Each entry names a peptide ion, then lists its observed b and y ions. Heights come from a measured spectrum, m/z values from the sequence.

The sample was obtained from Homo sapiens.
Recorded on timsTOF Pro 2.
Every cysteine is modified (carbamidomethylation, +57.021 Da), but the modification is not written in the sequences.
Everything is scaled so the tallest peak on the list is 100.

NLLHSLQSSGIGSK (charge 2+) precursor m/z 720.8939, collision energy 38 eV
291.166	59	y(3)
341.218	58	b(3)
404.250	65	y(4)
461.272	27	y(5)
478.277	69	b(4)
548.304	51	y(6)
565.309	53	b(5)
635.336	68	y(7)
678.393	43	b(6)
763.394	42	y(8)
806.452	31	b(7)
876.479	34	y(9)
893.484	39	b(8)
963.511	45	y(10)
1037.537	100	b(10)
1100.569	21	y(11)
1150.621	21	b(11)
1213.654	9	y(12)

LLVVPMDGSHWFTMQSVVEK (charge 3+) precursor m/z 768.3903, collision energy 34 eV
326.244	69	b(3)
375.224	65	y(3)
425.312	40	b(4)
561.324	13	y(5)
653.405	28	b(6)
689.383	35	y(6)
739.858	65	y(12)²⁺
768.369	86	y(13)²⁺
825.454	22	b(8)
891.403	60	y(15)²⁺
921.471	35	y(8)
939.929	100	y(16)²⁺
989.464	49	y(17)²⁺
1038.998	23	y(18)²⁺
1068.539	34	y(9)
1254.619	20	y(10)
1391.678	17	y(11)

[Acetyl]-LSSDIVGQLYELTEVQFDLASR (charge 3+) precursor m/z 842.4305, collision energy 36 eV
836.426	6	y(7)
842.425	100	b(8)
842.433	74	y(14)²⁺
1098.563	4	y(19)²⁺
1118.573	7	b(10)
1142.079	4	y(20)²⁺
1185.595	5	y(21)²⁺

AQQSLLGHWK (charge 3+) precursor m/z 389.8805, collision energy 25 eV
200.103	72	b(2)
320.682	47	y(5)²⁺
333.192	83	y(2)
415.194	33	b(4)
470.251	25	y(3)
527.273	100	y(4)
528.278	41	b(5)
640.357	69	y(5)
641.362	99	b(6)
753.441	50	y(6)
840.473	33	y(7)

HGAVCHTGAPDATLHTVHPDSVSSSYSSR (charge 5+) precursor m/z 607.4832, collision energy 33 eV
331.645	54	b(6)²⁺
349.183	52	y(3)
365.193	24	b(4)
382.169	47	b(7)²⁺
410.680	43	b(8)²⁺
446.198	57	b(9)²⁺
494.725	64	b(10)²⁺
512.246	37	y(4)
525.224	27	b(5)
552.238	79	b(11)²⁺
586.265	62	y(11)²⁺
599.278	26	y(5)
638.280	60	b(13)²⁺
662.283	21	b(6)
686.310	26	y(6)
754.852	40	y(14)²⁺
763.352	33	b(15)²⁺
773.342	100	y(7)
813.876	43	b(16)²⁺
823.382	48	y(15)²⁺
863.410	56	b(17)²⁺
872.411	39	y(8)
891.389	20	b(9)
931.939	10	b(18)²⁺
959.443	61	y(9)
1023.480	34	y(19)²⁺
1072.006	41	y(20)²⁺
1074.470	18	y(10)
1103.469	31	b(11)
1171.523	33	y(11)

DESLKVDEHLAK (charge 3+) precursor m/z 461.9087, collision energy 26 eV
218.150	57	y(2)
245.077	44	b(2)
331.234	58	y(3)
332.109	70	b(3)
406.219	45	y(7)²⁺
445.193	42	b(4)
468.293	87	y(4)
470.267	51	y(8)²⁺
526.809	50	y(9)²⁺
527.246	43	b(9)²⁺
570.325	100	y(10)²⁺
573.288	16	b(5)
597.336	42	y(5)
619.307	73	b(11)²⁺
634.846	30	y(11)²⁺
672.356	35	b(6)
712.362	36	y(6)
787.383	16	b(7)
811.431	31	y(7)
916.426	40	b(8)
939.526	21	y(8)

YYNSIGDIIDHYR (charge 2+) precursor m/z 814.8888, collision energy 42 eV
327.134	45	b(2)
338.182	99	y(2)
441.177	82	b(3)
475.241	51	y(3)
528.209	38	b(4)
590.268	31	y(4)
641.293	34	b(5)
703.352	48	y(5)
813.341	50	b(7)
816.436	15	y(6)
926.425	25	b(8)
931.463	34	y(7)
988.485	100	y(8)
1039.510	46	b(9)
1101.569	64	y(9)
1188.601	44	y(10)
1291.595	26	b(11)
1302.644	23	y(11)

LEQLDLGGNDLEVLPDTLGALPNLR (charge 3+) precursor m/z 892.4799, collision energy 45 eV
371.193	21	b(3)
402.246	13	y(3)
484.277	9	b(4)
499.299	45	y(4)
583.830	27	y(11)²⁺
599.304	22	b(5)
612.383	35	y(5)
640.372	27	y(12)²⁺
683.420	32	y(6)
712.388	21	b(6)
740.441	100	y(7)
769.409	28	b(7)
853.525	13	y(8)
954.573	27	y(9)
1055.500	11	b(10)
1069.600	12	y(10)
1166.653	38	y(11)
1168.584	6	b(11)
1279.737	10	y(12)
1297.627	13	b(12)
1378.805	6	y(13)
1396.695	6	b(13)
1509.780	41	b(14)